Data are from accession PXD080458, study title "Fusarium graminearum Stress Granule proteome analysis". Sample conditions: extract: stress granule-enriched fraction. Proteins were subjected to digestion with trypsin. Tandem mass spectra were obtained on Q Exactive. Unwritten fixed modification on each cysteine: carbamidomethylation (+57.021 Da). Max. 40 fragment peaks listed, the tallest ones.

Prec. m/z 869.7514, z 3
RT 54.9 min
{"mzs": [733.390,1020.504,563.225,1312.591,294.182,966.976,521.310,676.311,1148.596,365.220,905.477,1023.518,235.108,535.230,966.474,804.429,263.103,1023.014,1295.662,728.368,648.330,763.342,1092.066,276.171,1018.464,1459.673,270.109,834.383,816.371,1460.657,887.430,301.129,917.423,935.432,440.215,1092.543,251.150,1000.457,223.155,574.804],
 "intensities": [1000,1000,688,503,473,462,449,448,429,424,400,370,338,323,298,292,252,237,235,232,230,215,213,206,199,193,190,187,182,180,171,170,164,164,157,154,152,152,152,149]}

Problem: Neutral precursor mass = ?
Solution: A neutral mass of 2606.232 Da follows from (m/z − 1.00728) × 3.

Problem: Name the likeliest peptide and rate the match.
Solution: DFYHLSATTFEFKDTAPN(deam)GVAFK (98%)

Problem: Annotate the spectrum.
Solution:
294.18,y2
365.22,y3
521.31,y5
733.39,y7
804.43,y8
905.48,y9
1020.50,y10
1148.60,y11
574.80,y11++
1295.66,y12
648.33,y12++
887.43,y16++
966.47,y18++
1023.01,y19++
263.10,b2
563.23,b4
676.31,b5
763.34,b6
834.38,b7
935.43,b8
1312.59,b11
1459.67,b12
276.17,y2-H2O
816.37,b7-H2O
917.42,b8-H2O
1018.46,b9-H2O
235.11,a2
535.23,a4
223.16,int. HL-CO
251.15,int. HL
270.11,int. PN(deam)G
301.13,int. YH
440.22,int. PN(deam)GVA
966.98,y18++ isotope
1023.52,y19++ isotope

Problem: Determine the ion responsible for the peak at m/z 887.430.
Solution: That peak, m/z 887.430, is y16++: the last 16 residues (TTFEFKDTAPNGVAFK), charge 2+.

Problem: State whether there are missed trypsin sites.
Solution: 1, after K13.

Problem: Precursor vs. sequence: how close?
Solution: Error -0.2 ppm vs. calculated m/z 869.7516.